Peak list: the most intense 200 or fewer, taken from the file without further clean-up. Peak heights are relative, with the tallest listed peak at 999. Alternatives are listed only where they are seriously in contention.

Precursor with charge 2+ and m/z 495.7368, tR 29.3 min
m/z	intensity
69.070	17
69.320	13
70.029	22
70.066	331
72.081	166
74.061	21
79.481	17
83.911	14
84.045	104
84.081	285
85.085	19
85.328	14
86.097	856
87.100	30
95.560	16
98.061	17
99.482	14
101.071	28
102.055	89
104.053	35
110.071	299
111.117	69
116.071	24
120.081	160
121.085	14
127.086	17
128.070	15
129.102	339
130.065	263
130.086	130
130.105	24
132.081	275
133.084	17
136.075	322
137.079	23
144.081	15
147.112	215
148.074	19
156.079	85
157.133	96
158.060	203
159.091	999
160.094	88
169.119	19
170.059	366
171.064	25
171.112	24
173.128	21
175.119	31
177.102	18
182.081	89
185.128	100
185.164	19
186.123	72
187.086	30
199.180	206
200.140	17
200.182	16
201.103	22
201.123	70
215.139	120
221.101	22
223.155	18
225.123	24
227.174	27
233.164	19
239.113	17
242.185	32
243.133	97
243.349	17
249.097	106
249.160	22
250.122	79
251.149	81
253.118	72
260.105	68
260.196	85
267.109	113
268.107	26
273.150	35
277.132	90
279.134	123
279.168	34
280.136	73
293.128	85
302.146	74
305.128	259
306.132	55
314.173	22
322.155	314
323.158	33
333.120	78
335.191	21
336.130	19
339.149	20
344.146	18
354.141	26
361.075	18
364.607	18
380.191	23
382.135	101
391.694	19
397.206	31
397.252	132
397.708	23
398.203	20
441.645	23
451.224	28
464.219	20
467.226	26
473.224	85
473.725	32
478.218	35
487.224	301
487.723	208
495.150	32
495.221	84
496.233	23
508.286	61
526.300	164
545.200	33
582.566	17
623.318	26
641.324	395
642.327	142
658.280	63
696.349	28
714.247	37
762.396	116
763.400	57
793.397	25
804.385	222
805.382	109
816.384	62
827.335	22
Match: WYN(+0.98)EHLK
Est. probability: 99%
PTMs: deamidation on N3; Calculated mass: 989.4607 Da; Cleavages seen: 6 of 6; From protein: Exosome complex exonuclease RRP44 (DIS3, Q9Y2L1); Protein positions: 155-161; Precursor neutral mass: 989.459 Da; Order taken from the database: none
Fragment assignments: 84.045 (immonium E-18) | 84.081 (immonium K-17) | 85.085 (immonium K-17 isotope) | 86.097 (immonium L/I) | 87.100 (immonium L/I isotope) | 102.055 (immonium E) | 110.071 (immonium H) | 129.102 (y1-18) | 130.086 (y1-17) | 130.105 (y1-18 isotope) | 136.075 (immonium Y) | 137.079 (immonium Y isotope) | 147.112 (y1) | 159.091 (immonium W) | 160.094 (immonium W isotope) | 223.155 (HL-28 internal) | 239.113 (EH-28 internal) | 242.185 (y2-18) | 249.097 (EH-18 internal) | 251.149 (HL internal) | 260.196 (y2) | 267.109 (EH internal) | 322.155 (a2) | 323.158 (a2 isotope) | 380.191 (EHL internal) | 382.135 (N(+0.98)EH internal) | 397.252 (y3) | 487.224 (precursor-17^2+) | 487.723 (precursor-17^2+ isotope) | 495.221 (N(+0.98)EHL internal) | 508.286 (y4-18) | 526.300 (y4) | 545.200 (YN(+0.98)EH internal) | 623.318 (y5-18) | 641.324 (y5) | 642.327 (y5 isotope) | 714.247 (b5-17) | 804.385 (y6) | 805.382 (y6 isotope) | 827.335 (b6-17)

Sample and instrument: The sample analysed here came from Homo sapiens. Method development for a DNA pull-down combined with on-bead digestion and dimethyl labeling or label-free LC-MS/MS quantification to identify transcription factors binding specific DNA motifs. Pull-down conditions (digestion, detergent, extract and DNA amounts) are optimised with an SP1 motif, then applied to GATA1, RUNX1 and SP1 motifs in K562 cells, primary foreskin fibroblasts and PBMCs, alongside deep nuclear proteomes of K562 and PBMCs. Experimental condition: strain: K562; treatment: none (nuclear proteome); extract: nuclear extract, FASP digest; method: label-free, SAX fractionation; fraction: SAX pH 5. Cleaved with trypsin. MS/MS fragmentation: HCD.